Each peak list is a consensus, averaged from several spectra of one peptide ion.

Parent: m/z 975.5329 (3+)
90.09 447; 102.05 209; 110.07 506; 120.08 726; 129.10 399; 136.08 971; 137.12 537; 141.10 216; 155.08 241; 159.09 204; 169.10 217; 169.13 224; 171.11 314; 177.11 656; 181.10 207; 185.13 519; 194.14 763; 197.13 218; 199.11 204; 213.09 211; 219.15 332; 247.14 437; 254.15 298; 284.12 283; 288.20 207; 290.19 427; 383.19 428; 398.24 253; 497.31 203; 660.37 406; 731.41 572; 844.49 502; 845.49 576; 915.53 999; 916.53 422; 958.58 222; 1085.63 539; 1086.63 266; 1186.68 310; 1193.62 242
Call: (+57.02)-GVLK(+57.02)PGVELVEPTSGNTGIALAYVAAAR(+57.02)
Confidence: very low
Matched peaks: 136.08 = imm Y, 845.49 = y17++, 383.19 = b7++, 197.13 = b2-NH3+

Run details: Sample from Escherichia coli. Fragmented using HCD. Fragments were measured at unit resolution, so match them within 0.5 m/z.